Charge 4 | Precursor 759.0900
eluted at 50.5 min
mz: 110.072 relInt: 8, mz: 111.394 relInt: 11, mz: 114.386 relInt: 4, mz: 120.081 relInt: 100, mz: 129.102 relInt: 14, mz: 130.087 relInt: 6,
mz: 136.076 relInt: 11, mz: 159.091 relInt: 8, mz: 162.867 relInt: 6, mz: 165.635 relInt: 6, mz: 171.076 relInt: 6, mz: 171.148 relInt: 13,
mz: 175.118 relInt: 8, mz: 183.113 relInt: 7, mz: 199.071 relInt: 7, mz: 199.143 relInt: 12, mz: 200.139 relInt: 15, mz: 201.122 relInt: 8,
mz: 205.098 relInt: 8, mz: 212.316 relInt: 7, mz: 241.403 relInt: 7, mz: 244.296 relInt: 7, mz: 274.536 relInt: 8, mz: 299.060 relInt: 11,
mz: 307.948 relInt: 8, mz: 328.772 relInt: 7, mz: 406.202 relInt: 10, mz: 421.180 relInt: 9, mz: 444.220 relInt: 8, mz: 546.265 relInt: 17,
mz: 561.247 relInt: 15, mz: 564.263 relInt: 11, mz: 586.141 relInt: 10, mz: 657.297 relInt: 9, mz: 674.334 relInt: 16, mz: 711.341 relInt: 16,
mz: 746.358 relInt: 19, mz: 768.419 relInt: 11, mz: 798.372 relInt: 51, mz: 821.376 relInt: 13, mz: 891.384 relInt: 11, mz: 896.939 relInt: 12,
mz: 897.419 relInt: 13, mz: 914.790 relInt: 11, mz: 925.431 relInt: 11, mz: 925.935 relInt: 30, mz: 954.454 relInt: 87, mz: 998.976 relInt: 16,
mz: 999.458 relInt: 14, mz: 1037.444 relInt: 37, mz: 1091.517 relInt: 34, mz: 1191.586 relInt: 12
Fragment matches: 110.07 (immonium H), 120.08 (immonium F), 159.09 (immonium W), 175.12 (y1), 205.10 (internal FG), 406.20 (y4), 546.27 (y11(2+)), 561.25 (b5), 564.26 (y6), 657.30 (b6-NH3), 674.33 (b6), 711.34 (y7), 798.37 (y8), 821.38 (b7), 891.38 (b8-NH3), 896.94 (y19(2+)), 925.43 (y20(2+)), 954.45 (y10), 998.98 (y21(2+)), 1037.44 (b9), 1091.52 (y11)
Best candidate: MPFGQLM[Oxidation]SEFGGSGTGGWVHGVSFSASGSR
Chance of being right: 90%
Competing matches: none close
Modifications: oxidation on M7
Monoisotopic mass: 3032.3545 Da
Explained intensity: 61%
Backbone bonds with an ion: 13 of 29
Protein's organism: Homo sapiens
Residues the ladder does not order: M1-Q5, S8-E9, G12-V19, G21-V22, S25-A26, S27-S29

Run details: organism=Homo sapiens. The enzyme used for digestion was trypsin. How were the ions fragmented? By HCD.